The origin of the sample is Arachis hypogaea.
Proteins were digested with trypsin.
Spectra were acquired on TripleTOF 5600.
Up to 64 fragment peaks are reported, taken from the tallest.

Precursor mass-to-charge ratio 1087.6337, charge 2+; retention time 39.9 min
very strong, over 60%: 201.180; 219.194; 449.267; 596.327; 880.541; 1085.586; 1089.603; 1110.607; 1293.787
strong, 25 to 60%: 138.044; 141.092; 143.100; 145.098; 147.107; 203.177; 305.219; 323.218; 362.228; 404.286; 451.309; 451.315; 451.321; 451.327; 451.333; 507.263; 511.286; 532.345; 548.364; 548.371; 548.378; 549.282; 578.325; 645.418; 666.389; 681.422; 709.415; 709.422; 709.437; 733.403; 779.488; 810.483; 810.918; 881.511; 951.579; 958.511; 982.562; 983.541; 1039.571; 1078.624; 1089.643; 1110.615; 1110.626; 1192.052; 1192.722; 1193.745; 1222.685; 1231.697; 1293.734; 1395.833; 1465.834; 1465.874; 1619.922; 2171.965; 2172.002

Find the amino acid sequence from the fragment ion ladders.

From precursor m/z 1087.6337 and charge 2+, the neutral mass comes to 2173.253 Da.

y ladder, starting at 19.018 for water plus a proton, read from the C-terminus:
y1 451.321: +432.303 = K(+304.21)
y ion 779.488: +328.167 = an unassigned stretch
y ion 880.541: +101.053 = T
y ion 951.579: +71.038 = A
y ion 1192.722: +241.143 = a gap that fits L/I + Q (order open)
y ion 1293.787: +101.065 = T
What is left from the last y ion to MH+: 880.47 = an unassigned stretch

b-ion series, N-terminus onward, starting at 1.007 (a proton):
b1 362.228: +361.221 = G with the terminal +304.21
b2 449.267: +87.039 = S
b3 596.327: +147.060 = F
b4 709.422: +113.095 = L/I
b6 881.511: +172.089 = a gap that fits A + T (order open)
b7 982.562: +101.051 = T
b8 1039.571: +57.009 = G
b9 1110.607: +71.036 = A

Between the cleavages of b 1110.607 and y 951.579, by the precursor mass: 113.08 = L/I

Together the steps give (+304.21)-GSFL(172.089 Da)TGALAT(328.167 Da)K(+304.21), with each open stretch written as its mass. Read L as L or I.

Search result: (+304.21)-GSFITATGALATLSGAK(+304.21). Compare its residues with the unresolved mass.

172.089: TA, 172.085 by calculation
328.167: LSGA, 328.175 by calculation
The peptide's calculated mass is 2173.257 Da.

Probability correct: 99%
Marked peaks:
m/z 596.327: b3
m/z 1110.607: b9
m/z 880.541: y6
m/z 1293.787: y11
m/z 449.267: b2
m/z 1078.624: precursor-H2O^2+
m/z 362.228: b1
m/z 681.422: a4
m/z 451.321: y1
m/z 881.511: b6
m/z 709.422: b4
m/z 1465.834: y13
m/z 982.562: b7
m/z 1192.722: y10
m/z 779.488: y5
m/z 951.579: y7
m/z 1039.571: b8
m/z 578.325: b3-H2O